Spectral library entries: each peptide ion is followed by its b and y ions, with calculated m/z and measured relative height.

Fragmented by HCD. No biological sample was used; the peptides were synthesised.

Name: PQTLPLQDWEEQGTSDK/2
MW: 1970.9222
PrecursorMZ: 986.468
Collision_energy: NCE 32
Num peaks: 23
147.113 40 y1
226.119 689 b2
262.140 40 y2
327.166 999 b3
349.172 80 y3
440.250 480 b4
450.219 40 y4
507.241 160 y5
537.303 20 b5
635.299 110 y6
650.387 20 b6
764.342 190 y7
766.847 230 y13^2+
778.446 40 b7
823.389 90 y14^2+
893.385 100 y8
1079.464 210 y9
1194.491 180 y10
1322.550 100 y11
1435.634 60 y12
1532.686 739 y13
1645.770 20 y14
1746.818 60 y15

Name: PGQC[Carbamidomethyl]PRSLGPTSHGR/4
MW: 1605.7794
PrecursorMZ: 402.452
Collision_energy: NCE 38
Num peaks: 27
155.081 330 b2
175.119 669 y1
185.103 440 y3^2+
228.619 100 y4^2+
232.140 939 y2
283.140 170 b3
327.670 120 y6^2+
348.666 90 b6^2+
356.180 70 y7^2+
369.199 689 y3
392.182 150 b7^2+
443.171 90 b4
448.724 40 b8^2+
456.231 999 y4
477.235 180 b9^2+
478.230 30 b14^3+
534.289 30 y10^2+
557.279 779 y5
582.815 450 y11^2+
654.332 340 y6
662.831 420 y12^2+
711.353 300 y7
755.371 70 y14^2+
783.357 110 b7
824.437 40 y8
911.469 170 y9
953.462 140 b9

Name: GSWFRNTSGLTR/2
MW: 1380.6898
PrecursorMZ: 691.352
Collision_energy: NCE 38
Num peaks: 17
145.061 50 b2
175.119 999 y1
276.167 90 y2
331.140 110 b3
389.251 40 y3
446.272 90 y4
526.286 70 y9^2+
533.304 210 y5
604.296 40 b11^2+
619.325 80 y10^2+
634.352 240 y6
748.395 509 y7
849.400 40 b7
936.432 60 b8
993.454 350 b9
1106.538 190 b10
1207.585 80 b11

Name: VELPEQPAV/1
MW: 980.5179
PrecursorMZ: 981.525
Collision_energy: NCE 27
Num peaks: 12
189.123 46 y2
229.118 70 b2
286.176 174 y3
342.202 70 b3
414.235 139 y4
439.255 35 b4
568.298 58 b5
640.330 999 y6
696.356 813 b6
753.414 302 y7
793.409 35 b7
864.446 70 b8

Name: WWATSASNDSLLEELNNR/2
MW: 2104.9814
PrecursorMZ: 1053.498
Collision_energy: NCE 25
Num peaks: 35
175.119 80 y1
289.162 130 y2
373.166 849 b2
403.205 350 y3
444.203 480 b3
516.289 380 y4
545.251 190 b4
632.283 70 b5
645.331 569 y5
703.320 150 b6
737.860 10 y13^2+
774.374 629 y6
781.376 40 y14^2+
790.352 50 b7
831.900 70 y15^2+
867.419 240 y16^2+
887.458 589 y7
904.395 40 b8
960.458 220 y17^2+
1000.542 210 y8
1019.422 120 b9
1087.574 420 y9
1106.454 20 b10
1202.601 300 y10
1219.538 70 b11
1316.644 400 y11
1332.622 60 b12
1403.676 999 y12
1461.664 60 b13
1474.713 559 y13
1561.745 619 y14
1590.707 50 b14
1662.793 539 y15
1703.791 30 b15
1733.830 859 y16

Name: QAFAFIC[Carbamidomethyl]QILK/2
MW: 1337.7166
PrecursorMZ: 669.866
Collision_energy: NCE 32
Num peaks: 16
147.113 330 y1
200.103 310 b2
260.197 180 y2
347.171 300 b3
373.281 60 y3
387.731 20 y6^2+
418.208 40 b4
461.265 50 y7^2+
501.340 70 y4
661.370 999 y5
774.454 639 y6
921.523 649 y7
992.560 500 y8
1139.628 480 y9
1192.618 20 b10
1210.665 70 y10

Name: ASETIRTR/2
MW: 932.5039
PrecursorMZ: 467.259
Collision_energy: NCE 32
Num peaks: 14
159.076 419 b2
175.119 999 y1
276.167 279 y2
288.119 64 b3
323.703 698 y5^2+
388.225 258 y6^2+
389.167 97 b4
431.741 623 y7^2+
545.352 75 y4
646.399 161 y5
658.352 290 b6
759.400 322 b7
775.442 140 y6
862.474 86 y7

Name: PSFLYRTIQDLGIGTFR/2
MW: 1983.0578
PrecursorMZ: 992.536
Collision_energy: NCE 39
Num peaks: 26
175.119 440 y1
185.092 280 b2
322.187 90 y2
332.160 460 b3
423.235 20 y3
445.245 150 b4
480.257 100 y4
593.341 40 y5
608.308 40 b5
611.317 110 b10^2+
650.362 130 y6
688.886 20 y12^2+
763.446 999 y7
826.960 30 y14^2+
865.457 50 b7
878.473 90 y8
900.494 30 y15^2+
978.541 50 b8
1006.532 160 y9
1106.599 60 b9
1119.616 140 y10
1220.663 230 y11
1221.626 739 b10
1334.710 50 b11
1391.732 120 b12
1561.837 20 b14

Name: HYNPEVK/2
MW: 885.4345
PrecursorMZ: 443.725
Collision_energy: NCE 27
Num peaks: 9
147.113 689 y1
246.181 999 y2
301.130 480 b2
415.172 410 b3
472.277 370 y4
586.320 300 y5
641.268 819 b5
740.336 400 b6
749.383 599 y6

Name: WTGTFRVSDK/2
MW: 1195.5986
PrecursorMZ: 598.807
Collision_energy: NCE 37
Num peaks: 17
147.113 410 y1
262.140 80 y2
288.134 140 b2
349.172 110 y3
426.732 20 y7^2+
448.240 70 y4
455.243 70 y8^2+
505.767 110 y9^2+
604.341 40 y5
749.373 60 b6
751.410 130 y6
848.441 20 b7
852.457 120 y7
909.479 999 y8
935.473 30 b8
1010.527 709 y9
1050.500 110 b9

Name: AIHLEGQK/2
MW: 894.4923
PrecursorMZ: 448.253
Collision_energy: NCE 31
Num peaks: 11
147.113 230 y1
185.128 40 b2
322.187 320 b3
332.193 130 y3
356.193 999 y6^2+
412.735 50 y7^2+
435.271 30 b4
461.235 200 y4
564.314 40 b5
574.320 360 y5
711.378 400 y6